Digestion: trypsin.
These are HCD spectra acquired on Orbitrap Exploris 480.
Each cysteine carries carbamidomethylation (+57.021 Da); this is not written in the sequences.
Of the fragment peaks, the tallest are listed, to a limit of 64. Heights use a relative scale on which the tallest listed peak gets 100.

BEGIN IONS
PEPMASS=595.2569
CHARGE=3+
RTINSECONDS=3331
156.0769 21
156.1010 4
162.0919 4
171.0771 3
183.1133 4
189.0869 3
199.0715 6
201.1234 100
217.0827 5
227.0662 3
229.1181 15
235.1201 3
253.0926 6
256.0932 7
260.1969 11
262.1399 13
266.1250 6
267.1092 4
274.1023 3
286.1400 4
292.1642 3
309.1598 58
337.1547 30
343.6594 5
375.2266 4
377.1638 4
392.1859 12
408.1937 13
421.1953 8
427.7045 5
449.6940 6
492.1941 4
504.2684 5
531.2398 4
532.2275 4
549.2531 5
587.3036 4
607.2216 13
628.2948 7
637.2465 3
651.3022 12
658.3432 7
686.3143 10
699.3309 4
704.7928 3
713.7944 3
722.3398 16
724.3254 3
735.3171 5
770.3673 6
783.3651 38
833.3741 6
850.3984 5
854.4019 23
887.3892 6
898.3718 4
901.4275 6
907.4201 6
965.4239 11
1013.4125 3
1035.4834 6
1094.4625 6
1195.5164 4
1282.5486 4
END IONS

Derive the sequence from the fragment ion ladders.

The neutral mass is 1782.749 Da for the 3+ precursor at m/z 595.2569.

y series, C-terminal residue first, counted from water plus a proton (19.018):
y2 260.1969: +241.1791 = possibly K + L/I (order not shown)
y3 375.2266: +115.0297 = D
y4 504.2684: +129.0418 = E
y5 651.3022: +147.0338 = M(+15.99)
y6 722.3398: +71.0376 = A
y7 850.3984: +128.0586 = Q
y8 965.4239: +115.0255 = D
y9 1094.4625: +129.0386 = E
y10 1195.5164: +101.0539 = T
y11 1282.5486: +87.0322 = S
Beyond the last y ion, up to the whole peptide (MH+): 501.21 = a stretch that the mass alone does not identify

b series, read from the N-terminus, beginning at a proton (1.007):
b2 229.1181: +228.1108 = possibly D + L/I, or E + V, or M + P (order not shown)
b3 286.1400: +57.0219 = G

Across the two ladders, b 286.1400 to the complement of y 1282.5486: 216.07 = possibly D + T, or E + S (order not shown)

So far the sequence reads <228.1108>G<216.07>STEDQAM(+15.99)ED<241.1791>, with masses in place of the unread parts.

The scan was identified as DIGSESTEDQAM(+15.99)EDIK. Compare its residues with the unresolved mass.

228.1108 = DI (calculated 228.111)
216.07 = SE (calculated 216.075)
241.1791 = IK (calculated 241.179)
Total: 1782.747 Da calculated, 1782.749 Da from the precursor.

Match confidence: 99%
Peak labels: y2 260.1969, y3 375.2266, y4 504.2684, y5 651.3022, y6 722.3398, y7 850.3984, y8 965.4239, y9 1094.4625, y10 1195.5164, y11 1282.5486, b2 229.1181, b3 286.1400, y5-CH4SO 587.3036, y6-CH4SO 658.3432, y7-NH3 833.3741, y8-CH4SO 901.4275, a2 201.1234, internal GSE-H2O 256.0932, internal GSE 274.1023